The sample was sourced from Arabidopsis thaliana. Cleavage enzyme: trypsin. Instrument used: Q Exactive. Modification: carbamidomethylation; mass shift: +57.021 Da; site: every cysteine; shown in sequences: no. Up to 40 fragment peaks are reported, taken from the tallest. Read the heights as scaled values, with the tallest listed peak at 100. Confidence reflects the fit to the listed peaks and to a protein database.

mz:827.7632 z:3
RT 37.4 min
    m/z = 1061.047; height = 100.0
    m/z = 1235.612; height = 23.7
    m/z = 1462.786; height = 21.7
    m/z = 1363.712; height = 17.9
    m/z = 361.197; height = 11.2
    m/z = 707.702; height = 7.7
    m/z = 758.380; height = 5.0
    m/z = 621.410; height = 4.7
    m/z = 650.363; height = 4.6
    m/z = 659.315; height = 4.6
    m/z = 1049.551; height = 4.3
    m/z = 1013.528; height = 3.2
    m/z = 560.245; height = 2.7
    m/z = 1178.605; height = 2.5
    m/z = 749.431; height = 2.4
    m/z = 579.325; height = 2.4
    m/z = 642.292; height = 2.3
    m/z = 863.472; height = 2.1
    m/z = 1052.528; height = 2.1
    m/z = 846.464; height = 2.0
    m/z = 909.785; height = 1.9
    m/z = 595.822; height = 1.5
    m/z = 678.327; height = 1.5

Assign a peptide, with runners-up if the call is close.
- NFVPGYNQVVKGEWNVAGIAYR, probability 99%

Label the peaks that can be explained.
y5 (579.325), y6 (650.363), y7 (749.431), y8 (863.472), y9 (1049.551), y10 (1178.605), y11 (1235.612), y12 (1363.712), y13 (1462.786), y19²⁺ (1061.047), y19³⁺ (707.702), b6 (678.327), y19-NH3²⁺ (1052.528), internal-PGYNQ (560.245), internal-PGYNQV (659.315)